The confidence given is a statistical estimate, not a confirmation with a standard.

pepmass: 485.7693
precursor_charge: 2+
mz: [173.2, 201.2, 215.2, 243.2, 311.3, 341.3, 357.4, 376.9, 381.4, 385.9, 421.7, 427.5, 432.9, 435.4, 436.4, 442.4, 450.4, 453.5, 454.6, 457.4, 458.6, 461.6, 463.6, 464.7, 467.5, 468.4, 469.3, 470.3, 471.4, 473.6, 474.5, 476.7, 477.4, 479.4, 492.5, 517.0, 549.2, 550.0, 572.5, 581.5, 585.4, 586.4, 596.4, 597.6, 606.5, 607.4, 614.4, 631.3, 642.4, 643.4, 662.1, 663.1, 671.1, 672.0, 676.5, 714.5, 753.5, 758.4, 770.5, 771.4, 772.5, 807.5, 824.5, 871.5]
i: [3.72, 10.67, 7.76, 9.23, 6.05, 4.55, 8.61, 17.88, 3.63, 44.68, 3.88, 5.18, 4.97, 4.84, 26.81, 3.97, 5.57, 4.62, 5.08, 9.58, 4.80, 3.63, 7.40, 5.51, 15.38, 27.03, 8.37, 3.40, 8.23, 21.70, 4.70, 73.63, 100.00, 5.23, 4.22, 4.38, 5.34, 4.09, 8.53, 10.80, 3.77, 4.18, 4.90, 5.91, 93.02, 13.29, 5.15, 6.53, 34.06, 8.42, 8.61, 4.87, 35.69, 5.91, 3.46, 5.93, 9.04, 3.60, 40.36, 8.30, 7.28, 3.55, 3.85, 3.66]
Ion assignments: y3 = 357.4 | y4 = 471.4 | y5 = 585.4 | y6 = 642.4 | y7 = 770.5 | y7 2+ = 385.9 | y8 = 871.5 | y8 2+ = 436.4 | b2 = 201.2 | b6 = 614.4 | b8 = 824.5 | y2-NH3 = 243.2 | y7-NH3 = 753.5 | b3-H2O = 311.3 | b6-H2O = 596.4 | b8-NH3 = 807.5 | a2 = 173.2 | precursor-H2O 2+ = 476.7 | y6 iso1 = 643.4 | y7 iso1 = 771.4
Ranked matches:
1) VTQGNNPLK (99%)
Modifications: none
Theoretical neutral mass: 969.5243 Da
Share of listed intensity explained: 38%
Backbone bonds with an ion: 7 of 8
Observed mass: 969.524 Da
Order not shown by the fragments: P7-L8

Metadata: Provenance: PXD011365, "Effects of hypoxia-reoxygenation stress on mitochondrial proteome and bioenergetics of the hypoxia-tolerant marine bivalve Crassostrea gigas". Organism(s): Magallana gigas. Recorded for this sample: material: gill mitochondria; extract: phosphoprotein-enriched mitochondrial proteins. The peptides result from digestion with trypsin. Fragment masses are of low resolution, good to about 0.5 m/z.